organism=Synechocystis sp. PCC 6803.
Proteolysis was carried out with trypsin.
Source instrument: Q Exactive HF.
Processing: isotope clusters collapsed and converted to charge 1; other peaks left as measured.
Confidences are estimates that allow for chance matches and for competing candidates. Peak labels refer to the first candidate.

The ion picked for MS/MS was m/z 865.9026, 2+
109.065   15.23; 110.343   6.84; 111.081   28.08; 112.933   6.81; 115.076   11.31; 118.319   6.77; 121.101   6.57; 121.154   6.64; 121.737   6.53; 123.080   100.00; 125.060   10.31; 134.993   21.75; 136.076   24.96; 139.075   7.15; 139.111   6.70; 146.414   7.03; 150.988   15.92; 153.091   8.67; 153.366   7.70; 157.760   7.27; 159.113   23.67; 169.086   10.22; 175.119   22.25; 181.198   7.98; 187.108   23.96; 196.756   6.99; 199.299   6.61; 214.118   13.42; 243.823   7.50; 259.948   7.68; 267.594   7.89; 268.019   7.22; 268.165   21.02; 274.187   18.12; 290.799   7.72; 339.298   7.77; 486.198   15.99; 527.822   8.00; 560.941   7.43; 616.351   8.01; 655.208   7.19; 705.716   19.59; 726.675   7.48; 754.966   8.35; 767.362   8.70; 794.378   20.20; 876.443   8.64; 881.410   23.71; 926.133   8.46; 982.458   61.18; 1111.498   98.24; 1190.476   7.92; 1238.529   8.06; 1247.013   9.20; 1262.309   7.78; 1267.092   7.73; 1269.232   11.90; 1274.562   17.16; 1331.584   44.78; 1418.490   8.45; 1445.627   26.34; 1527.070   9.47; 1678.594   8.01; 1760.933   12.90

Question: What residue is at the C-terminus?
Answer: Arginine, symbol R.

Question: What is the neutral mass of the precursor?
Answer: 1729.791 Da, i.e. (m/z − 1.00728) × 2.

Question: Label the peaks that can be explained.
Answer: 175.119 y1 +R, 274.187 y2 +V, 794.378 y6, 881.410 y7 +S, 982.458 y8 +T, 1111.498 y9 +E, 1274.562 y10 +Y, 1331.584 y11 +G, 1445.627 y12 +N, 187.108 b2 +VS, 268.165 b3-H2O, 159.113 a2, 214.118 VN internal, 136.076 Imm-Y

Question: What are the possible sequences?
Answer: VSVNGYETSNENYVR (confidence 0.99)

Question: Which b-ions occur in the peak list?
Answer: b2.

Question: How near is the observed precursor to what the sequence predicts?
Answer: The calculated m/z is 865.9026, so the error is -0.1 ppm.

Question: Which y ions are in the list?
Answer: y1, y2, y6, y7, y8, y9, y10, y11 and y12.

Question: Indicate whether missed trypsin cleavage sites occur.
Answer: No site was missed.